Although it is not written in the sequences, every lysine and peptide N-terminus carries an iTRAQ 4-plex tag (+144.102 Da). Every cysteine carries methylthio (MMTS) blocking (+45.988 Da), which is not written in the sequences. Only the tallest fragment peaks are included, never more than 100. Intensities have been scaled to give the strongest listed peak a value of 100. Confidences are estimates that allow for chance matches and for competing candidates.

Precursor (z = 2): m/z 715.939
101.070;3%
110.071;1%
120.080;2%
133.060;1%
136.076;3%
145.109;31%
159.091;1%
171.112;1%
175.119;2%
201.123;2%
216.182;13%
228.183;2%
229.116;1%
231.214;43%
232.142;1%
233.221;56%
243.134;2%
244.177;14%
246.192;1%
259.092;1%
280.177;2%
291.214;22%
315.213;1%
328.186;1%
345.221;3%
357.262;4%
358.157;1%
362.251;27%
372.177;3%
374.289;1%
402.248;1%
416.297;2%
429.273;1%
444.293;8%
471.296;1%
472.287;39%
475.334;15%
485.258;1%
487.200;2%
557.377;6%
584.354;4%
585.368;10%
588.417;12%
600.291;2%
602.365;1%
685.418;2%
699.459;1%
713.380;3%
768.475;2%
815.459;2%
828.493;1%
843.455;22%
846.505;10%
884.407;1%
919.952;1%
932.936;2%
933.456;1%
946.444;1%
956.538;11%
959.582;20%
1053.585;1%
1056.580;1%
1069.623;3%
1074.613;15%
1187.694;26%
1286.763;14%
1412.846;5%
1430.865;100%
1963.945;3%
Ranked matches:
  VLDLEELLAK - confident, 99%
PTMs: only the fixed ones; Monoisotopic mass: 1429.8636 Da; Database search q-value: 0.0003; Precursor neutral mass: 1429.863 Da; Order not shown by the fragments: none
Matched peaks: {"1430.865": "p", "472.287": "b3", "145.109": "cleaved tag", "362.251": "y2", "1187.694": "y9", "843.455": "b6", "291.214": "y1", "959.582": "y7", "475.334": "y3", "1074.613": "y8", "244.177": "b1", "216.182": "a1", "588.417": "y4", "956.538": "b7", "585.368": "b4", "846.505": "y6", "444.293": "a3", "557.377": "a4", "357.262": "b2", "372.177": "internal LEE", "345.221": "y2-NH3", "1069.623": "b8", "487.200": "internal DLEE", "243.134": "internal LE", "201.123": "internal LD-CO", "815.459": "a6", "471.296": "y7-H2O++", "828.493": "y6-H2O", "259.092": "internal EE", "358.157": "internal DLE", "229.116": "internal LD", "485.258": "internal LEEL"}

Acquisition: Species listed for the study: Triticum aestivum and Triticum turgidum subsp. durum. Experimental condition: material: wholemeal flour (grain); extract: total extractable protein (50% 1-propanol, Tris-HCl, DTT), tryptic peptides; itraq mix: control cultivar (114, 116) and ATI-silenced line (115, 117). Protease: trypsin. Mass spectrometer: Q Exactive HF.